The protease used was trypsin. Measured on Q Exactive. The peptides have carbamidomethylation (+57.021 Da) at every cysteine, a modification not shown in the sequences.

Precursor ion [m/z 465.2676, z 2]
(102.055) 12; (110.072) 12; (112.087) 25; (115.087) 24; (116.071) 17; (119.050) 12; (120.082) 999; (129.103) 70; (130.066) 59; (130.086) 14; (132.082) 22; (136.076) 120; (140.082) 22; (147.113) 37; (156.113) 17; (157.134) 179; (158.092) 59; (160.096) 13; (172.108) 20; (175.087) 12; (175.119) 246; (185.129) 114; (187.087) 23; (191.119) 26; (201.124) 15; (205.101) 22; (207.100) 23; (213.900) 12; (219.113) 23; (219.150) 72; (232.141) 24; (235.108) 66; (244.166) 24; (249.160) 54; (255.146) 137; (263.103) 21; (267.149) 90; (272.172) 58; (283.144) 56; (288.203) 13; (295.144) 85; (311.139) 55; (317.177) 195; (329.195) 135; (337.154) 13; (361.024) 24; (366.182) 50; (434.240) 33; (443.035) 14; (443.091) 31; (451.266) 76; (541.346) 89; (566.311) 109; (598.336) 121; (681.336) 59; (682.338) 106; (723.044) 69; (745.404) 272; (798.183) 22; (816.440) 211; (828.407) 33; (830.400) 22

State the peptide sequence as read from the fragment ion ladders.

With a charge of 2+, the precursor at m/z 465.2676 amounts to 928.521 Da as a neutral molecule.

The y series goes from the C-terminus, and its starting value is water plus a proton (19.018):
y1 175.119: +156.101 = R
y2 288.203: +113.084 = L/I
y3 451.266: +163.063 = Y
y4 598.336: +147.070 = F
y5 745.404: +147.068 = F
y6 816.440: +71.036 = A
Intact peptide (MH+) less the final y ion: 113.09 = L/I

The spectrum is assigned to IAFFYLR, calculated mass 928.517 Da. The masses do not tell L from I, so that choice is not read from the ladders.

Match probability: 99%
Interpreted peaks:
112.087: imm(R-NH3)
120.082: imm(F)
136.076: imm(Y)
157.134: a2
158.092: y1-NH3
175.119: y1
185.129: b2
191.119: AF-CO internal
219.113: AF internal
267.149: FF-CO internal
283.144: FY-CO internal
288.203: y2
295.144: FF internal
311.139: FY internal
366.182: AFF internal
434.240: y3-NH3
451.266: y3
598.336: y4
745.404: y5
816.440: y6